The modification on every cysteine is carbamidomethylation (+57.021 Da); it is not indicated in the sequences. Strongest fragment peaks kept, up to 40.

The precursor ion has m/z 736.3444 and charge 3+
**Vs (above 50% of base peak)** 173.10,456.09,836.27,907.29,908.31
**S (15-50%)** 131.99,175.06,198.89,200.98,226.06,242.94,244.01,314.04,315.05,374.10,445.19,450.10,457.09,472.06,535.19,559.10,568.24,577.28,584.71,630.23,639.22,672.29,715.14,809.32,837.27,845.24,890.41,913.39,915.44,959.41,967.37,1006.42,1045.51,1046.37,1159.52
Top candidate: NQPGWDFLNEVATSLNMDR, probability 90%
Theoretical neutral mass: 2206.0113 Da
Precursor error: +0.0 ppm
Backbone bonds with an ion: 9 of 18
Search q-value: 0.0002
Neutral mass: 2206.011 Da
Order not shown by the fragments: N1-Q2, P3-F7, L8-N9, T13-L15, N16-M17
Ions assigned: y8 907.29, y8 M+1 908.31, y7 836.27, b2 242.94, y1 175.06, b7 845.24, y4 535.19, y10++ 568.24, y7 M+1 837.27, y5-H2O 630.23, b2-NH3 226.06, y9 1006.42, b17++ 959.41

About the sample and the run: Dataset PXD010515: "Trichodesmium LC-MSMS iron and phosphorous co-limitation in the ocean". Sample species: Trichodesmium erythraeum IMS101. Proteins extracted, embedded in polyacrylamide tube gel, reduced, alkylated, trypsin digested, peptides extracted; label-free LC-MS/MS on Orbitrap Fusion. Sample details: strain: IMS101. Protein digestion was performed with trypsin. Acquisition instrument: Orbitrap Fusion. Low-resolution MS/MS; allow 0.5 m/z on fragment masses.